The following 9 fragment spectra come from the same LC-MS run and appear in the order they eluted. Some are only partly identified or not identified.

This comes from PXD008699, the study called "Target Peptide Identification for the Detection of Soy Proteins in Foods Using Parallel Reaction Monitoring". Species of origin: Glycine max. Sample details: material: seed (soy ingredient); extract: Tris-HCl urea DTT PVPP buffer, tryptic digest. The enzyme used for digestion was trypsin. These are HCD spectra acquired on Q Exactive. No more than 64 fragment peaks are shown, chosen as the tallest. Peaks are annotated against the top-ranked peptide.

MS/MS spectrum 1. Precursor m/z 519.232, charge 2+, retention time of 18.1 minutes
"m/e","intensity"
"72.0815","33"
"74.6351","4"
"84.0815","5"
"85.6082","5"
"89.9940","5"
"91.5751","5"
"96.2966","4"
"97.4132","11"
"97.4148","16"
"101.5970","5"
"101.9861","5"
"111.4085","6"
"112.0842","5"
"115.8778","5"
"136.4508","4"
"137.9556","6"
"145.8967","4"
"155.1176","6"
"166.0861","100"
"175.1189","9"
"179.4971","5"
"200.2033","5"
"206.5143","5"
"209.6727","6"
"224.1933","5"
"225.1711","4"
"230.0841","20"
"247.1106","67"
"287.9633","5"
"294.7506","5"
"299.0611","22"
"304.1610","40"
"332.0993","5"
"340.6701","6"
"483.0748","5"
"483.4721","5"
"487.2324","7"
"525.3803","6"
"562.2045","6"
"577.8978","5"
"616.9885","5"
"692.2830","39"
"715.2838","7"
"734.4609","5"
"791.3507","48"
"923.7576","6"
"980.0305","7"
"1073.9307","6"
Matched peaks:
y1 +R: 175.1189
y2 +E: 304.1610
y6: 692.2830
y7 +V: 791.3507
b2 +VM[Oxidation]: 247.1106
precursor-CH4SO++: 487.2324
imm. V: 72.0815
Likeliest peptide: VM[Oxidation]VSGEDER
P(correct): 0.99
Elemental formula: C40H68N12O18S
Intensity explained: 40%

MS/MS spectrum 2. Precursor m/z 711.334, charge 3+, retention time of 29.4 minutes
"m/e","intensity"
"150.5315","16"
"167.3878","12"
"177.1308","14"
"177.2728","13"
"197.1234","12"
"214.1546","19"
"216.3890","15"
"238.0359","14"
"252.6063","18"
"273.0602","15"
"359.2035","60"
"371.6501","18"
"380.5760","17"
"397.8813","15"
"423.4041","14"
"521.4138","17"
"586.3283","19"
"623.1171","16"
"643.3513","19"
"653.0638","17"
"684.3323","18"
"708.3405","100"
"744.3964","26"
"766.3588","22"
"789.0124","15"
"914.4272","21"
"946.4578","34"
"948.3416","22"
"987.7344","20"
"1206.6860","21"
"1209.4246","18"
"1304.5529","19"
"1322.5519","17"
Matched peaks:
y3 +PSR: 359.2035
y5 +NL: 586.3283
y6 +G: 643.3513
y7 +T: 744.3964
y9 +DS: 946.4578
y13++: 708.3405
a2: 214.1546
Likeliest peptide: QLNM[Oxidation]VDPDEKDSTGNLPSR
P(correct): 0.90
Elemental formula: C86H142N26O35S
Intensity explained: 39%

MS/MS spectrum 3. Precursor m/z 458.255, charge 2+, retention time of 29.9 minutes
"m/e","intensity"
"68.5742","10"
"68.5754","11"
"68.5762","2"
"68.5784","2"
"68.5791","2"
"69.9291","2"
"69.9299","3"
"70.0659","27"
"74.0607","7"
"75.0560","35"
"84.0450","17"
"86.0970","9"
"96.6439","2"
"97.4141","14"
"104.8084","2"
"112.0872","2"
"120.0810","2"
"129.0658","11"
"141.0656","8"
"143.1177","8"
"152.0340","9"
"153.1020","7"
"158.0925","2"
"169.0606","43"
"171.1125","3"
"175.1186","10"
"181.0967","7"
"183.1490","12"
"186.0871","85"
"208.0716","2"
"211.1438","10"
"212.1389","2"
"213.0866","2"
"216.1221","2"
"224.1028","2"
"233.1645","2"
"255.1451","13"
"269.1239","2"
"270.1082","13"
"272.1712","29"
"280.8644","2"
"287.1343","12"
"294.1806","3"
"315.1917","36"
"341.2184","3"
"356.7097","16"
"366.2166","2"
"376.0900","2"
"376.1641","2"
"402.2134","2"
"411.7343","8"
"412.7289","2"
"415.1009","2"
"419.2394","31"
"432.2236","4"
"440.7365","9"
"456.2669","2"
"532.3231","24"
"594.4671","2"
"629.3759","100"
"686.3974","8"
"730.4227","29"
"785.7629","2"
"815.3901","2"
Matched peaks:
y1 +R: 175.1186
y2 +P: 272.1712
y3 +F: 419.2394
y4 +L: 532.3231
y5 +P: 629.3759
y5++: 315.1917
y6 +T: 730.4227
b2 +GQ: 186.0871
b3 +T: 287.1343
y2-NH3: 255.1451
y3-NH3: 402.2134
y6-H2O++: 356.7097
b2-NH3: 169.0606
b3-H2O: 269.1239
b3-NH3: 270.1082
a2: 158.0925
internal PL-CO: 183.1490
internal PL: 211.1438
imm. P: 70.0659
imm. T: 74.0607
imm. Q-NH3: 84.0450
imm. L/I: 86.0970
imm. R-NH3: 112.0872
imm. F: 120.0810
Likeliest peptide: GQTPLFPR
P(correct): 0.99
Elemental formula: C42H66N12O11
Intensity explained: 73%

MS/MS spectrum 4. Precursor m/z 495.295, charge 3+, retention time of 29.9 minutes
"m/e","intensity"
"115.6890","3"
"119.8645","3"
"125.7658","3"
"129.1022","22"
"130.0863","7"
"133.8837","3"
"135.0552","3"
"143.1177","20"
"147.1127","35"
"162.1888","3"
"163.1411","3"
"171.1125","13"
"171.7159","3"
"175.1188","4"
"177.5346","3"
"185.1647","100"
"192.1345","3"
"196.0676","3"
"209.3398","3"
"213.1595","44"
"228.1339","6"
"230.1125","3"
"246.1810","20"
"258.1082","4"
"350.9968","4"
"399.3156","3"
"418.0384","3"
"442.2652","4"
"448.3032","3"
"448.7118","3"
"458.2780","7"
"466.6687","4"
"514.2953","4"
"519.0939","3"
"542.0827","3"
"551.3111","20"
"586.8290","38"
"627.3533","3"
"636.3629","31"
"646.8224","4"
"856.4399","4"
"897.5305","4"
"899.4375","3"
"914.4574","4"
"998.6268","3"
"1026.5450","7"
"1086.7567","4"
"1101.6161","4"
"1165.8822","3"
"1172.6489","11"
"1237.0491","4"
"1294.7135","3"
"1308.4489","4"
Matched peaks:
y1 +K: 147.1127
y2 +V: 246.1810
y8++: 458.2780
y10 +GE: 1101.6161
y10++: 551.3111
y11 +A: 1172.6489
y11++: 586.8290
y12++ +V: 636.3629
b2 +VI: 213.1595
y1-H2O: 129.1022
y1-NH3: 130.0863
y12-H2O++: 627.3533
a2: 185.1647
internal VA-CO: 143.1177
internal VA: 171.1125
internal VAG: 228.1339
internal AGE: 258.1082
Likeliest peptide: VIVAGEGEKEIIVK
P(correct): 0.90
Elemental formula: C67H118N16O21
Intensity explained: 76%
From protein: Seed biotin-containing protein SBP65 (GLYMA_06G283900, A0A0R0JWF4)
Organism: Glycine max

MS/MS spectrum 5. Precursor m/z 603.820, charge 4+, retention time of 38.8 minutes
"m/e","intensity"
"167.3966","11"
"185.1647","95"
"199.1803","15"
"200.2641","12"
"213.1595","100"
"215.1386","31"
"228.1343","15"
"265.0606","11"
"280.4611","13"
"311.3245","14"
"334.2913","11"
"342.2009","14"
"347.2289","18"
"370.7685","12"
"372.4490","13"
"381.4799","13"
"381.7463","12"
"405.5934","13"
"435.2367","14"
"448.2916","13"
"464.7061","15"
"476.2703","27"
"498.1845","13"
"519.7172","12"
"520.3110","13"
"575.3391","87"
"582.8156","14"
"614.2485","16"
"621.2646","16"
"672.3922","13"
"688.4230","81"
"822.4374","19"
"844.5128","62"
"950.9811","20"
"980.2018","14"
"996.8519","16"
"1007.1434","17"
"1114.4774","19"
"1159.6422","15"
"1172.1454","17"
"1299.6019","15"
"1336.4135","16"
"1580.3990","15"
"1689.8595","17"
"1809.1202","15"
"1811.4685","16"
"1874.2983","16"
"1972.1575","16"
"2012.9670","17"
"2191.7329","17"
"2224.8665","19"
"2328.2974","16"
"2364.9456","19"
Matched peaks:
y3 +LSK: 347.2289
y4 +E: 476.2703
y5 +V: 575.3391
y6 +I: 688.4230
y8 +GV: 844.5128
y16++: 950.9811
b2 +VL: 213.1595
y17-NH3: 2012.9670
a2: 185.1647
internal IVE: 342.2009
Likeliest peptide: VLLGEEEEQRQQEGVIVELSK
P(correct): 0.90
Elemental formula: C103H174N28O38
Intensity explained: 45%
From protein: Beta-conglycinin beta subunit 2 (CG-4, F7J077)
Organism: Glycine max

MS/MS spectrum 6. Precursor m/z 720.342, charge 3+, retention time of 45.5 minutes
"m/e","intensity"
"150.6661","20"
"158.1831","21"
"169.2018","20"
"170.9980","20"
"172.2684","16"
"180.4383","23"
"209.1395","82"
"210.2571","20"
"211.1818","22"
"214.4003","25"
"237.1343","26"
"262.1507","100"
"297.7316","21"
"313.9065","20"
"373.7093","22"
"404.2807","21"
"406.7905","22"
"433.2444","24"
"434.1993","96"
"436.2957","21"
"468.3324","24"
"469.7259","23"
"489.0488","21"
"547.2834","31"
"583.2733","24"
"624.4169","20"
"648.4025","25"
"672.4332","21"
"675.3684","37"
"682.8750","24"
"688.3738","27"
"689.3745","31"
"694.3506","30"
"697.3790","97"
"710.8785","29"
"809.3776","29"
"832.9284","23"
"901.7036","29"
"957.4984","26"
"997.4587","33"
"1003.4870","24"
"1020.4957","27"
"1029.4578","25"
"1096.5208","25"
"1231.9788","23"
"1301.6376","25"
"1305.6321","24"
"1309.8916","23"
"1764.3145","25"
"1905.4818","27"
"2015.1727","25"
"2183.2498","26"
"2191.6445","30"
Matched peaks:
y2 +SR: 262.1507
y4 +GD: 434.1993
y5 +I: 547.2834
y6 +F: 694.3506
y7 +D: 809.3776
y9 +ST: 997.4587
y10 +V: 1096.5208
Likeliest peptide: GILGYTEDDVVSTDFIGDSR
P(correct): 0.90
Elemental formula: C93H143N23O36
Intensity explained: 22%

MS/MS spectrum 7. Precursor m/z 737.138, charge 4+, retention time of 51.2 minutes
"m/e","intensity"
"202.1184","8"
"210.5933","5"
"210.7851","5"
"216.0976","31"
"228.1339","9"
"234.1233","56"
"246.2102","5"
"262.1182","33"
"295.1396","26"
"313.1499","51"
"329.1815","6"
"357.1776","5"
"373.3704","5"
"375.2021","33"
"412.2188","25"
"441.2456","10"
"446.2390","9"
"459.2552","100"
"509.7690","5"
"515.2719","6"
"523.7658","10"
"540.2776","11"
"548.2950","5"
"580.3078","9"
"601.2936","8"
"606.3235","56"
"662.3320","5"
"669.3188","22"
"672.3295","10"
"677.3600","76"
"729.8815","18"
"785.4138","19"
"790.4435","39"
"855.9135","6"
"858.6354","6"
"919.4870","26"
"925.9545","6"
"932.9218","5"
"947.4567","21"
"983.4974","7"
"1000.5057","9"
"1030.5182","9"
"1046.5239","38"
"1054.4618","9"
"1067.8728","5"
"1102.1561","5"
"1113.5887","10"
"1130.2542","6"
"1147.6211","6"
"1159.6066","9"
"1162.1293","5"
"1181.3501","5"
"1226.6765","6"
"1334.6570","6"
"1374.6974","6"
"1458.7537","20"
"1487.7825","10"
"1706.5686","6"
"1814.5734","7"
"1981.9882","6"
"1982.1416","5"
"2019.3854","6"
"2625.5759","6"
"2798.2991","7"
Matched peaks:
y5: 459.2552
y6 +F: 606.3235
y7 +A: 677.3600
y8 +L: 790.4435
y9 +E: 919.4870
y14: 1458.7537
y14++: 729.8815
b2 +NF: 262.1182
b3 +L: 375.2021
b4 +A: 446.2390
b9: 947.4567
b10 +V: 1046.5239
b10++: 523.7658
b11 +I: 1159.6066
b11++: 580.3078
b13 +SQ: 1374.6974
b14 +I: 1487.7825
y5-H2O: 441.2456
y10-NH3: 1030.5182
y10-H2O++: 515.2719
a2: 234.1233
internal SQ: 216.0976
internal QV: 228.1339
internal PSQ-H2O: 295.1396
internal PSQ: 313.1499
internal ISQ: 329.1815
internal VQE: 357.1776
internal PSQV: 412.2188
internal PSQVQ: 540.2776
internal PSQVQE: 669.3188
Likeliest peptide: NFLAGSKDNVISQIPSQVQELAFPGSAK
P(correct): 0.90
Elemental formula: C131H209N35O42
Intensity explained: 78%

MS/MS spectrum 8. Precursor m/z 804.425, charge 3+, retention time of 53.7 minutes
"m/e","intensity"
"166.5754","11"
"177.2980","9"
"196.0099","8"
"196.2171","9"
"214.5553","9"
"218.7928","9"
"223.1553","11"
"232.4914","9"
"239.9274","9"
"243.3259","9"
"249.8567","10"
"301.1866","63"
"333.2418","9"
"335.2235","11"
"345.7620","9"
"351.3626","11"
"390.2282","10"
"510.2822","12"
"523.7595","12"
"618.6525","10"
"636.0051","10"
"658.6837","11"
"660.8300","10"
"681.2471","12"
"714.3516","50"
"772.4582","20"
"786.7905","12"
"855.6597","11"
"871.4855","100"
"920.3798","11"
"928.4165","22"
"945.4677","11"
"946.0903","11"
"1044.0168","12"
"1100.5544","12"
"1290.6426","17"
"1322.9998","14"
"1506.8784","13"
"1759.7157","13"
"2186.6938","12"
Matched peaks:
y3 +PGK: 301.1866
y9: 871.4855
b9++: 523.7595
b11 +ML: 1290.6426
b12++ +H: 714.3516
Likeliest peptide: DENDKLFLAMLHIPVSVSTPGK
P(correct): 0.60

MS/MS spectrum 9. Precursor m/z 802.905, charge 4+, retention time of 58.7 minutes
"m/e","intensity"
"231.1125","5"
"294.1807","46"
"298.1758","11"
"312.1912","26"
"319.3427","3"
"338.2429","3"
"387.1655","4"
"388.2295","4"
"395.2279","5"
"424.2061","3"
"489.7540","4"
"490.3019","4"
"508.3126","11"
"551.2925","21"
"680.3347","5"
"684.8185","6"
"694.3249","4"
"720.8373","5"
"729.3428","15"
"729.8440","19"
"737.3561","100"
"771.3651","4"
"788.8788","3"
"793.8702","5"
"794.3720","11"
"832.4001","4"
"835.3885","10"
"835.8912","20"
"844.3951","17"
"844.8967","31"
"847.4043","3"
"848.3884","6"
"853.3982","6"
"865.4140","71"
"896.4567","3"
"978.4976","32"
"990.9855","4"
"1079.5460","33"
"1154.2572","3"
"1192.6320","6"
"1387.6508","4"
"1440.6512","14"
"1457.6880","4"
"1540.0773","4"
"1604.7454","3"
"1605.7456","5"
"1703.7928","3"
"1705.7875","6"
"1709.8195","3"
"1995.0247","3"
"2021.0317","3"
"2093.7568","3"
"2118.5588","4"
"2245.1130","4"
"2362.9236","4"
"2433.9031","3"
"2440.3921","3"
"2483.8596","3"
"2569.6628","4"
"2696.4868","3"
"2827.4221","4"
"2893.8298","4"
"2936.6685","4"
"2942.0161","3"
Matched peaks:
y3 +NVR: 388.2295
y4 +Y: 551.2925
y5 +E: 680.3347
y6 +G: 737.3561
y7 +Q: 865.4140
y8 +L: 978.4976
y8++: 489.7540
y9 +T: 1079.5460
y10 +I: 1192.6320
b12: 1457.6880
b12++: 729.3428
b13 +F: 1604.7454
b14 +T: 1705.7875
b14++: 853.3982
y7-H2O: 847.4043
y7-NH3: 848.3884
y7-H2O++: 424.2061
b3-NH3: 387.1655
b11-H2O++: 684.8185
b12-NH3: 1440.6512
b13-H2O++: 793.8702
b14-H2O++: 844.3951
internal TPL-H2O: 294.1807
internal TPL: 312.1912
b12++ isotope: 729.8440
b14-H2O++ isotope: 844.8967
b13 isotope: 1605.7456
Likeliest peptide: QFQNQDIFHDLAFTPLTITLQGEYNVR
P(correct): 0.90
Elemental formula: C146H218N38O44
Intensity explained: 73%
From protein: Basic 7S globulin (BG, P13917)
Organism: Glycine max